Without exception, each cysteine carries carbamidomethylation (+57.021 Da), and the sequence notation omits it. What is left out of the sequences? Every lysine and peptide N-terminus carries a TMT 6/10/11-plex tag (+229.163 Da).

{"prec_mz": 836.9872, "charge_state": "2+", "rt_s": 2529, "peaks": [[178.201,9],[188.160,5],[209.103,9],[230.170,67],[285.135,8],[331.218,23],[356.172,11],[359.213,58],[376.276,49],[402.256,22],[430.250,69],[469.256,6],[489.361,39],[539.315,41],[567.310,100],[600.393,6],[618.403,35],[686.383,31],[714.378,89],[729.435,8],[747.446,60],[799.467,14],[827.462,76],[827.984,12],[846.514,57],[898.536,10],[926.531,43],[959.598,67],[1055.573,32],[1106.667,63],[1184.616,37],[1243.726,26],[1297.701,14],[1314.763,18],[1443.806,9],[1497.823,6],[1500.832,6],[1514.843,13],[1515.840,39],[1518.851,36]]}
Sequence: EAHFLVEELK (0.99)
Mods: only the fixed ones; Monoisotopic mass: 1671.9602 Da; Error: -0.2 ppm; Bond coverage: 9 of 9; Species: Mus musculus; Order not fixed by the main ion series: none
Ion assignments: internal-AH 209.103, cleaved tag 230.170, internal-HF 285.135, a1 331.218, internal-AHF 356.172, b1 359.213, y1 376.276, a2 402.256, b2 430.250, internal-AHFL 469.256, y2 489.361, a3 539.315, b3 567.310, y3-H2O 600.393, y3 618.403, a4 686.383, b4 714.378, y4-H2O 729.435, y4 747.446, a5 799.467, b5 827.462, precursor-H2O(2+) 827.984, y5 846.514, a6 898.536, b6 926.531, y6 959.598, b7 1055.573, y7 1106.667, b8 1184.616, y8 1243.726, b9 1297.701, y9 1314.763

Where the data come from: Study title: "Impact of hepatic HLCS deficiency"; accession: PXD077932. organism=Mus musculus. Sample conditions: run type: fraction series; material: liver; genotype: Hlcs floxed; time: 24 h fasted; tmt mix: eGFP-injected control and iCre-injected Hlcs liver knockout; fraction: 1. Cleavage enzyme: trypsin. Instrument = Orbitrap Fusion Lumos; fragmentation = HCD.